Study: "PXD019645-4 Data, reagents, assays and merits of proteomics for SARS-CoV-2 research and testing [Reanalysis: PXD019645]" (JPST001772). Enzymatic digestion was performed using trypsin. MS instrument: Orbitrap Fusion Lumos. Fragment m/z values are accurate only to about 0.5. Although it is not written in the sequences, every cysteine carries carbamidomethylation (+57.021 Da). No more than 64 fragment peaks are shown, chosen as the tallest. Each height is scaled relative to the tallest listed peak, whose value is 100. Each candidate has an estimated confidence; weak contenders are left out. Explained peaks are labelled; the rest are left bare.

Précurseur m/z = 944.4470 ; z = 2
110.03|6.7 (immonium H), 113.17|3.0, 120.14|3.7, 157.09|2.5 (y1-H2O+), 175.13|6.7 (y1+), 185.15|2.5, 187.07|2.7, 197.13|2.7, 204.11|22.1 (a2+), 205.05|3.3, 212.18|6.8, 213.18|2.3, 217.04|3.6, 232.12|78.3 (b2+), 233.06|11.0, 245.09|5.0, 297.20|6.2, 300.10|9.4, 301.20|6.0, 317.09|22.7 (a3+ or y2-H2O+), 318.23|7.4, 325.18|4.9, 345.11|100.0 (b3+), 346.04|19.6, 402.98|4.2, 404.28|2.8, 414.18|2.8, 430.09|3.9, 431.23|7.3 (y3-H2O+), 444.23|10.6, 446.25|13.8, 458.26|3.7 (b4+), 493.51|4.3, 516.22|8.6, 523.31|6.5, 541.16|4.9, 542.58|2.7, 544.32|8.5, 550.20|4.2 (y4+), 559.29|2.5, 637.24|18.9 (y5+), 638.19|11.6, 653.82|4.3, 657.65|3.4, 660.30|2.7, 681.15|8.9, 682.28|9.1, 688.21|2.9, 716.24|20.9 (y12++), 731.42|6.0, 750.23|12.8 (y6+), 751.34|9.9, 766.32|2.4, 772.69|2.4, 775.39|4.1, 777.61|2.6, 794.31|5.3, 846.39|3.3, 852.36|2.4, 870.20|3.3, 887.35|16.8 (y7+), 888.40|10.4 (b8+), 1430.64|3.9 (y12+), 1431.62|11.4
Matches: {"CAIIPSDMLHISTNCR": "99%"}
Mods: only the fixed ones | Molecular formula: C77H130N24O25S3 | Error: -0.4 ppm | Explained intensity: 55% | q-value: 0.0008 | Neutral mass: 1886.879 Da | Residues whose order the peaks leave open: C1-A2, P5-M8, T13-C15